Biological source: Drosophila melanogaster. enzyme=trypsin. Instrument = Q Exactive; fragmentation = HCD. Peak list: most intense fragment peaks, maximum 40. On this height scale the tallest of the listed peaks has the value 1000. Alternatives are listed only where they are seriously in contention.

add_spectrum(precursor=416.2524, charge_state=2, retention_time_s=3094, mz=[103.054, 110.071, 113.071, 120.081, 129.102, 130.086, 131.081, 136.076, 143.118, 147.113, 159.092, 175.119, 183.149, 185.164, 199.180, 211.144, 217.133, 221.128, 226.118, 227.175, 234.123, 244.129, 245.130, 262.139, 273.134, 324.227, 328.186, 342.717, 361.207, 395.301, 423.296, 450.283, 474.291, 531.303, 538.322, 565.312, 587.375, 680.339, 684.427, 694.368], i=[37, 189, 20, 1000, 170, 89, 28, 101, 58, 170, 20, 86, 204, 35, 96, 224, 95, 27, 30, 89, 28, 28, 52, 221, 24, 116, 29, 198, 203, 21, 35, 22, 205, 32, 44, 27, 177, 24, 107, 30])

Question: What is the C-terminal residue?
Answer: K, lysine.

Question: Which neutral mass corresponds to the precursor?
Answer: 830.490 Da, which is the difference m/z − 1.00728 multiplied by 2.

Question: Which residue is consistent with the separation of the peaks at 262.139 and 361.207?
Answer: Delta = 99.068; match: valine (V) (residue mass 99.068).

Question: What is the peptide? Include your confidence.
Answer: FPLIVDK
Confidence: high, 99%

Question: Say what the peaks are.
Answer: Imm-F = 120.081, int. PL = 211.144, y2 = 262.139, y4 = 474.291, int. PL-28 = 183.149, y3 = 361.207, y6^2 = 342.717, y5 = 587.375, y1 = 147.113, y1-18 = 129.102, int. PLI = 324.227, y6 = 684.427, int. LI-28 = 199.180, a2 = 217.133, int. LI = 227.175, y1-17 = 130.086, b2 = 245.130, int. PLIVD = 538.322, int. PLIV = 423.296, int. IVD = 328.186, y2-18 = 244.129

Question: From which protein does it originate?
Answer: Hmr (Q86CV9), residues 156 to 162; number of other genes with the same peptide: 3.

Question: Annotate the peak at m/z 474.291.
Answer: The peak at m/z 474.291 belongs to y4, i.e. the last 4 residues (IVDK), charge 1+.

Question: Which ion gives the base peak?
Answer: What appears at m/z 120.081 is Imm-F, namely the immonium ion of phenylalanine.

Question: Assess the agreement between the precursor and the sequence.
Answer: Referenced to the computed m/z of 416.2524, the error is +0.1 ppm.